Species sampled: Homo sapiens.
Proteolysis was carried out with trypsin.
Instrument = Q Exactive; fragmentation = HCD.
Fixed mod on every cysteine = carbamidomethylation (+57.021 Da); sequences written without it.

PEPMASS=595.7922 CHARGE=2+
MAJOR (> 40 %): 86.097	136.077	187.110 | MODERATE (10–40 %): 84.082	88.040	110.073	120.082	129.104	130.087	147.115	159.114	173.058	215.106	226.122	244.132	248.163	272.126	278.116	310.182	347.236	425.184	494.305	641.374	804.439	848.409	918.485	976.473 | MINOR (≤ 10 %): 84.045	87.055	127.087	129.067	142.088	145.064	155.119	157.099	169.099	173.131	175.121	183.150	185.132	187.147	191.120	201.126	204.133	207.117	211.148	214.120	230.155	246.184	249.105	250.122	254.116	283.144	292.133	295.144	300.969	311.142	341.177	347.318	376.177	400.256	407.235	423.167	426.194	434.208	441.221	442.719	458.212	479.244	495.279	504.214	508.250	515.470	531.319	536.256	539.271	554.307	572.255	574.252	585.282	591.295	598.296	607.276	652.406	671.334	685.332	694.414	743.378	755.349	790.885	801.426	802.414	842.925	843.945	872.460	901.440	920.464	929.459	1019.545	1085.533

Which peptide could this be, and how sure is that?
- DVGAYMLMYK	99%

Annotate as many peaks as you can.
y1 147.115 | y2 310.182 | y3 441.221 | y4 554.307 | y6 848.409 | y8 976.473 | b2 215.106 | b3 272.126 | y1-H2O 129.104 | y1-NH3 130.087 | b3-H2O 254.116 | a1 88.040 | a2 187.110 | a3 244.132 | internal GAY 292.133 | internal MLM 376.177 | imm(K-NH3) 84.082 | imm(L/I) 86.097 | imm(Y) 136.077

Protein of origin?
DNA-dependent protein kinase catalytic subunit (PRKDC, P78527), residues 3851 to 3860.

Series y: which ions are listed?
y1, y2, y3, y4, y6 and y8.

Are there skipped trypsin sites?
No.

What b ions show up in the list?
b2 and b3.